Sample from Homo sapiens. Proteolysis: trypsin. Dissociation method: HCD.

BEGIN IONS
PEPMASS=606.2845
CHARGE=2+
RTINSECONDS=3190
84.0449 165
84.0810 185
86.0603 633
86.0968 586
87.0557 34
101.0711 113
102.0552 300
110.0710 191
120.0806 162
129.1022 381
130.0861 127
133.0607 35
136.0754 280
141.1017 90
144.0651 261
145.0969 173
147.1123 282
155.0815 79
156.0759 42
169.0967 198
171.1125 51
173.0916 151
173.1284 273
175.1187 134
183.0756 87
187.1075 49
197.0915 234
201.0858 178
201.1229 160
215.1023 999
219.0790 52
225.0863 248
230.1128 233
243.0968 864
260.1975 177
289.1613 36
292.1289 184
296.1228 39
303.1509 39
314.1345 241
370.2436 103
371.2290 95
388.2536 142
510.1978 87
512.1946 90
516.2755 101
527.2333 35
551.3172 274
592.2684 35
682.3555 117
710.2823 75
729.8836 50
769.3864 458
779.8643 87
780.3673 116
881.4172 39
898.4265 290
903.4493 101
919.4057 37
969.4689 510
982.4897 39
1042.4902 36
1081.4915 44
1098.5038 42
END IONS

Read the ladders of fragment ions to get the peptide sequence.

For the precursor at m/z 606.2845 in charge state 2+, the neutral mass is 1210.554 Da.

y series | from C-terminus | start H2O + H+ (19.018):
y1 147.1123: +128.0945 = K
y2 260.1975: +113.0852 = L/I
y3 388.2536: +128.0561 = Q
y4 551.3172: +163.0636 = Y
y5 682.3555: +131.0383 = M
y6 769.3864: +87.0309 = S
y7 898.4265: +129.0401 = E
y8 969.4689: +71.0424 = A
y9 1098.5038: +129.0349 = E
From the last y ion to the intact peptide (MH+): 113.06 = A with the terminal +42.01

With a proton (1.007) as the starting point, the b ladder from the N-terminus reads:
b2 243.0968: +242.0895 = a gap, perhaps N + Q
b3 314.1345: +71.0377 = A

Matched to [+42.0106]-AEAESMYQIK, 1210.554 Da calc. Note that the steps do not separate L from I.

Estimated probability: 99%
Labelled peaks: 84.0449 (imm(E-H2O)), 84.0810 (imm(K-NH3)), 86.0603 (a1), 86.0968 (imm(L/I)), 101.0711 (imm(Q)), 102.0552 (imm(E)), 129.1022 (y1-H2O), 130.0861 (y1-NH3), 136.0754 (imm(Y)), 147.1123 (y1), 173.0916 (internal EA-CO), 183.0756 (internal EA-H2O), 201.0858 (internal EA), 215.1023 (a2), 219.0790 (internal SM), 225.0863 (b2-H2O), 243.0968 (b2), 260.1975 (y2), 292.1289 (internal YQ), 296.1228 (b3-H2O), 314.1345 (b3), 370.2436 (y3-H2O), 371.2290 (y3-NH3), 388.2536 (y3), 510.1978 (internal SMYQ), 512.1946 (b5-H2O), 551.3172 (y4), 682.3555 (y5), 769.3864 (y6), 898.4265 (y7), 969.4689 (y8), 1081.4915 (y9-NH3), 1098.5038 (y9)